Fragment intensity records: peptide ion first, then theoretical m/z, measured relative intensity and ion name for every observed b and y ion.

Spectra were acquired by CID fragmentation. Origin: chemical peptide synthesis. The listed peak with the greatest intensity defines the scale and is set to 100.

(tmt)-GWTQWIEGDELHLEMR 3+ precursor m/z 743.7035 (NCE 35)
287.19 [8] "b1"
306.16 [31] "y2"
343.18 [19] "y5²⁺"
399.72 [6] "y6²⁺"
435.20 [17] "y3"
464.24 [8] "y7²⁺"
473.27 [12] "b2"
521.75 [6] "y8²⁺"
548.29 [38] "y4"
550.26 [23] "y9²⁺"
574.32 [13] "b3"
614.78 [17] "y10²⁺"
671.33 [23] "y11²⁺"
685.35 [60] "y5"
702.38 [100] "b4"
764.37 [12] "y12²⁺"
798.43 [21] "y6"
828.40 [10] "y13²⁺"
841.41 [40] "b12²⁺"
878.92 [8] "y14²⁺"
888.46 [79] "b5"
897.95 [35] "b13²⁺"
927.47 [42] "y7"
962.48 [85] "b14²⁺"
971.96 [21] "y15²⁺"
1001.54 [38] "b6"
1028.00 [40] "b15²⁺"
1042.50 [31] "y8"
1099.52 [44] "y9"
1130.58 [15] "b7"
1187.60 [4] "b8"
1228.56 [42] "y10"
1302.63 [8] "b9"
1341.65 [8] "y11"
1431.67 [6] "b10"
1544.76 [12] "b11"

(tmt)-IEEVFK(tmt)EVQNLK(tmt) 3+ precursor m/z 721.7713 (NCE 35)
343.25 [11] "b1"
376.28 [25] "y1"
472.30 [15] "b2"
489.36 [12] "y2"
601.34 [20] "b3"
602.87 [36] "b6²⁺"
603.40 [35] "y3"
658.92 [13] "y7²⁺"
667.39 [100] "b7²⁺"
700.41 [11] "b4"
716.93 [7] "b8²⁺"
731.46 [19] "y4"
732.45 [21] "y8²⁺"
780.96 [39] "b9²⁺"
781.99 [34] "y9²⁺"
830.53 [25] "y5"
837.98 [41] "b10²⁺"
846.51 [22] "y10²⁺"
847.48 [10] "b5"
894.52 [13] "b11²⁺"
911.03 [60] "y11²⁺"
959.57 [15] "y6"
1333.78 [2] "b7"
1432.85 [2] "b8"

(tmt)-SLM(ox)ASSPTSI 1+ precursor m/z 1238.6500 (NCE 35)
417.23 [4] "y4"
430.29 [11] "b2"
504.27 [1] "y5"
577.32 [15] "b3"
648.36 [18] "b4"
662.34 [2] "y7"
735.39 [32] "b5"
809.37 [3] "y8"
822.42 [100] "b6"
922.46 [4] "y9"
1020.52 [30] "b8"
1107.56 [38] "b9"

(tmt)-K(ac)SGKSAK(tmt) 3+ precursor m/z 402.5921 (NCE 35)
188.64 [2] "y1²⁺"
200.64 [4] "b1²⁺"
224.16 [2] "y2²⁺"
244.16 [3] "b2²⁺"
267.68 [8] "y3²⁺"
272.67 [7] "b3²⁺"
331.72 [12] "y4²⁺"
336.72 [28] "b4²⁺"
360.23 [6] "y5²⁺"
376.28 [91] "y1"
380.23 [51] "b5²⁺"
415.75 [9] "b6²⁺"
447.31 [63] "y2"
487.31 [22] "b2"
534.34 [100] "y3"
544.33 [74] "b3"
662.44 [1] "y4"
672.42 [34] "b4"

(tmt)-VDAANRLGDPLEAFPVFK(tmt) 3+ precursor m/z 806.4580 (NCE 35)
329.24 [2] "b1"
360.24 [1] "y4²⁺"
376.28 [11] "y1"
428.75 [3] "b6²⁺"
433.77 [2] "y5²⁺"
444.27 [9] "b2"
485.29 [2] "b7²⁺"
513.80 [3] "b8²⁺"
515.30 [3] "b3"
523.34 [8] "y2"
571.31 [100] "b9²⁺"
586.34 [3] "b4"
619.84 [2] "b10²⁺"
622.41 [3] "y3"
676.38 [3] "b11²⁺"
700.38 [2] "b5"
719.47 [25] "y4"
724.90 [2] "y11²⁺"
740.90 [8] "b12²⁺"
776.42 [17] "b13²⁺"
781.45 [4] "y12²⁺"
849.95 [12] "b14²⁺"
856.48 [2] "b6"
859.50 [1] "y13²⁺"
866.53 [5] "y5"
898.48 [3] "b15²⁺"
916.52 [2] "y14²⁺"
937.57 [6] "y6"
948.01 [4] "b16²⁺"
952.04 [1] "y15²⁺"
969.57 [3] "b7"
987.55 [10] "y16²⁺"
1021.55 [5] "b17²⁺"
1026.59 [1] "b8"
1045.07 [5] "y17²⁺"
1066.61 [3] "y7"
1141.62 [4] "b9"
1238.67 [1] "b10"
1276.75 [40] "y9"

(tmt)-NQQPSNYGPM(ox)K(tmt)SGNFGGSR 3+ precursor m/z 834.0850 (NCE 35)
344.21 [22] "b1"
472.27 [33] "b2"
569.81 [11] "y9²⁺"
600.33 [100] "b3"
691.86 [22] "y11²⁺"
694.33 [22] "y7"
720.37 [22] "y12²⁺"
781.36 [33] "y8"
784.42 [11] "b5"
860.45 [11] "b11²⁺"
898.46 [33] "b6"
903.96 [11] "b12²⁺"
950.96 [89] "y16²⁺"
989.50 [11] "b14²⁺"
1014.99 [11] "y17²⁺"
1061.52 [44] "b7"
1063.03 [11] "b15²⁺"
1079.02 [11] "y18²⁺"
1118.54 [33] "b8"
1163.57 [33] "b18²⁺"

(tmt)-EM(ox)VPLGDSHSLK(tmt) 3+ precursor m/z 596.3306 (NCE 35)
357.23 [20] "y4²⁺"
376.28 [32] "y1"
400.75 [48] "y5²⁺"
486.77 [8] "y7²⁺"
489.36 [52] "y2"
506.25 [4] "b2"
576.39 [100] "y3"
605.32 [16] "b3"
606.30 [16] "b9²⁺"
641.37 [16] "y10²⁺"
649.82 [28] "b10²⁺"
706.36 [8] "b11²⁺"
713.45 [8] "y4"
815.45 [16] "b5"
987.50 [44] "b7"
1074.53 [20] "b8"

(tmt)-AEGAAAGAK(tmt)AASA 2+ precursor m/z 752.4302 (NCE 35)
301.21 [10] "b1"
402.74 [5] "y7²⁺"
430.25 [20] "b2"
487.27 [11] "b3"
558.31 [57] "b4"
593.35 [52] "b9²⁺"
602.33 [2] "y12²⁺"
629.35 [100] "b5"
664.39 [9] "b11²⁺"
676.42 [3] "y5"
700.38 [7] "b6"
707.91 [82] "b12²⁺"
757.40 [2] "b7"
828.44 [3] "b8"
875.51 [18] "y8"
946.55 [12] "y9"
1017.59 [7] "y10"
1074.61 [19] "y11"
1185.70 [3] "b9"
1203.65 [9] "y12"
1256.74 [1] "b10"

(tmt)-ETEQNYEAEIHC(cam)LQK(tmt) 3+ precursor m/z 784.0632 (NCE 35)
359.21 [7] "b1"
376.28 [42] "y1"
389.23 [4] "y4²⁺"
457.76 [61] "y5²⁺"
460.26 [7] "b2"
504.33 [52] "y2"
514.30 [27] "y6²⁺"
578.82 [4] "y7²⁺"
589.30 [29] "b3"
614.34 [25] "y8²⁺"
617.42 [81] "y3"
678.86 [3] "y9²⁺"
717.36 [18] "b4"
760.39 [32] "y10²⁺"
777.45 [99] "y4"
787.37 [11] "b11²⁺"
817.41 [3] "y11²⁺"
831.40 [43] "b5"
867.39 [67] "b12²⁺"
881.44 [4] "y12²⁺"
914.51 [100] "y5"
923.93 [32] "b13²⁺"
945.96 [2] "y13²⁺"
987.96 [39] "b14²⁺"
994.47 [25] "b6"
996.49 [15] "y14²⁺"
1027.59 [18] "y6"
1123.51 [37] "b7"
1156.63 [8] "y7"
1194.55 [15] "b8"
1227.67 [8] "y8"
1323.59 [53] "b9"
1356.71 [2] "y9"
1436.67 [52] "b10"

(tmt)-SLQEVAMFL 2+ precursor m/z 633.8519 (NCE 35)
279.17 [42] "y2"
410.21 [12] "y3"
481.25 [8] "y4"
687.39 [4] "b4"
786.46 [15] "b5"
857.49 [42] "b6"
988.53 [100] "b7"

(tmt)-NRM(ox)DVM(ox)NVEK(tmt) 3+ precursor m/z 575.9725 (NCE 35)
376.28 [33] "y1"
381.69 [67] "b4²⁺"
505.32 [100] "y2"
540.28 [33] "y7²⁺"

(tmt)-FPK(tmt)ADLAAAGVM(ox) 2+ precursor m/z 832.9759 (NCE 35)
265.12 [1] "y2"
322.14 [1] "y3"
377.24 [7] "b1"
393.18 [3] "y4"
464.22 [2] "y5"
474.29 [1] "b2"
535.25 [1] "y6"
565.85 [8] "b6²⁺"
601.37 [15] "b7²⁺"
636.89 [33] "b8²⁺"
644.86 [2] "y11²⁺"
648.34 [7] "y7"
672.41 [51] "b9²⁺"
700.92 [71] "b10²⁺"
750.45 [100] "b11²⁺"
763.37 [2] "y8"
902.59 [3] "b4"
1017.61 [17] "b5"
1130.70 [5] "b6"
1201.73 [8] "b7"
1272.77 [11] "b8"
1288.71 [9] "y11"
1343.81 [7] "b9"
1400.83 [2] "b10"
1499.90 [1] "b11"

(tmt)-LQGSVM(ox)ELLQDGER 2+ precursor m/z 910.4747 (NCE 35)
343.25 [38] "b1"
361.18 [100] "y3"
471.31 [21] "b2"
476.21 [9] "y4"
528.33 [7] "b3"
603.30 [12] "y10²⁺"
604.27 [12] "y5"
615.37 [13] "b4"
714.43 [19] "b5"
717.35 [12] "y6"
739.35 [2] "y13²⁺"
830.44 [30] "y7"
861.47 [7] "b6"
959.48 [7] "y8"
990.51 [19] "b7"
1103.60 [19] "b8"
1106.51 [7] "y9"
1205.58 [3] "y10"
1216.68 [29] "b9"
1292.62 [5] "y11"
1344.74 [12] "b10"
1349.64 [17] "y12"
1459.77 [91] "b11"
1477.70 [28] "y13"
1516.79 [2] "b12"
1645.83 [17] "b13"

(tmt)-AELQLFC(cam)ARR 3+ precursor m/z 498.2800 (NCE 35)
175.12 [17] "y1"
201.63 [1] "y3²⁺"
281.65 [6] "y4²⁺"
301.21 [4] "b1"
331.22 [1] "y2"
355.18 [10] "y5²⁺"
402.26 [10] "y3"
411.72 [9] "y6²⁺"
430.25 [46] "b2"
475.75 [3] "y7²⁺"
532.30 [39] "y8²⁺"
543.33 [38] "b3"
562.29 [13] "y4"
596.82 [4] "y9²⁺"
659.86 [100] "b9²⁺"
671.39 [62] "b4"
709.36 [9] "y5"
784.48 [29] "b5"
822.44 [3] "y6"
931.55 [4] "b6"
1162.61 [1] "b8"